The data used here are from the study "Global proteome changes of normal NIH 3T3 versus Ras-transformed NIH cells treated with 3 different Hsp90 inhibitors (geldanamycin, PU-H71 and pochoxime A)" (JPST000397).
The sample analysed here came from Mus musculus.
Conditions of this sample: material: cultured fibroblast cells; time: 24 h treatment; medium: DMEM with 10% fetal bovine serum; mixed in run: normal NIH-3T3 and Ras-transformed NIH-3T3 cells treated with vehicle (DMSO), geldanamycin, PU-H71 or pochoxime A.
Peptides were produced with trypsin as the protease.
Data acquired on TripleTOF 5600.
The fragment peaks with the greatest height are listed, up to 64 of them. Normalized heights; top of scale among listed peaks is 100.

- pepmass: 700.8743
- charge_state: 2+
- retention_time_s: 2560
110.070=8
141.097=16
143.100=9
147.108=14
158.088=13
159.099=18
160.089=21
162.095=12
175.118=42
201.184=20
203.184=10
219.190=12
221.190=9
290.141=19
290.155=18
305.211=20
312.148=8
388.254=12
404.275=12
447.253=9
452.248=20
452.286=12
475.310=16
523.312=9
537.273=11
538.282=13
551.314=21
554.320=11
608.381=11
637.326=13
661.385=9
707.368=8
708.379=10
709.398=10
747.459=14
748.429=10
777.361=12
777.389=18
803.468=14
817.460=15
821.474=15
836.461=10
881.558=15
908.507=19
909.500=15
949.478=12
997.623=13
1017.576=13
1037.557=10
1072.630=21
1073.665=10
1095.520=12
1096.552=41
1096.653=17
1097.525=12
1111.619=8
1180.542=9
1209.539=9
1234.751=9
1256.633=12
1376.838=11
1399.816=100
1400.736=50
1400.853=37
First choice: (itraq8)-FGVLFQDDR (0.90)
Calculated monoisotopic mass: 1399.7403 Da
Share of listed intensity explained: 10%
Bonds covered: 4 of 8
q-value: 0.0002
Protein match: Costars family protein ABRACL (Abracl, Q4KML4)
Neutral mass: 1399.734 Da
Residues the ladder does not order: G2-V3, L4-D7
Peak annotations:
y1: 175.12
y2: 290.14
b1: 452.29
y8: 949.48
b3: 608.38
b7: 1111.62